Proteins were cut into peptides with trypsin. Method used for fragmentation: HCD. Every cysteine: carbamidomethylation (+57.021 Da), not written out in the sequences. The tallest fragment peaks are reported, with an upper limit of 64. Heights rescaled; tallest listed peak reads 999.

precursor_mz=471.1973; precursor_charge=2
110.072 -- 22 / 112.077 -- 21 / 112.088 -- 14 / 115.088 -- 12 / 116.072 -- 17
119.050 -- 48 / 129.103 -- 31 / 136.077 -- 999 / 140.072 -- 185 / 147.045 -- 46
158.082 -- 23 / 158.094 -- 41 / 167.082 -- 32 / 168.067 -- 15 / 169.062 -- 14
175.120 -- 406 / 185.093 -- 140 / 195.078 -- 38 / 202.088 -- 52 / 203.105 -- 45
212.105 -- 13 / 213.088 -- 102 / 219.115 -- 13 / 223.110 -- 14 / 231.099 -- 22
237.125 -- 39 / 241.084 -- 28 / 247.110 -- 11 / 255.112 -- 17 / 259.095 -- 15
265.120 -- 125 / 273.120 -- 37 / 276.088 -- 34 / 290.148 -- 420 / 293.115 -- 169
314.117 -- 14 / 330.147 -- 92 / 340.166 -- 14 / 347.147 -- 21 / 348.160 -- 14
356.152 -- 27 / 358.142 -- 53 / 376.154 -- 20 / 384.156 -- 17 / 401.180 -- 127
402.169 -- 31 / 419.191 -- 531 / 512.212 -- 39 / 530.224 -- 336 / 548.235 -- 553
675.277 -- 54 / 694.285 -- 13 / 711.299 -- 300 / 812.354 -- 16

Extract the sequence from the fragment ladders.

For the precursor at m/z 471.1973 in charge state 2+, the neutral mass is 940.380 Da.

The y ions, taken from the C-terminus, build up from water plus a proton (19.018):
y1 175.120: +156.102 = R
y2 290.148: +115.028 = D
y3 419.191: +129.043 = E
y4 548.235: +129.044 = E
y5 711.299: +163.064 = Y
y6 812.354: +101.055 = T
Last y ion to MH+: 129.03 = E

Match: ETYEEDR, calculated mass 940.377 Da.

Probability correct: 99%
Fragment matches: 175.120 (y1) | 290.148 (y2) | 419.191 (y3) | 548.235 (y4) | 711.299 (y5) | 356.152 (y5²⁺) | 812.354 (y6) | 231.099 (b2) | 158.094 (y1-NH3) | 273.120 (y2-NH3) | 401.180 (y3-H2O) | 402.169 (y3-NH3) | 530.224 (y4-H2O) | 347.147 (y5-H2O²⁺) | 213.088 (b2-H2O) | 376.154 (b3-H2O) | 203.105 (a2) | 237.125 (int TY-CO) | 241.084 (int EE-H2O) | 247.110 (int TY-H2O) | 259.095 (int EE) | 265.120 (int TY) | 293.115 (int YE) | 112.088 (imm(R-NH3)) | 136.077 (imm(Y))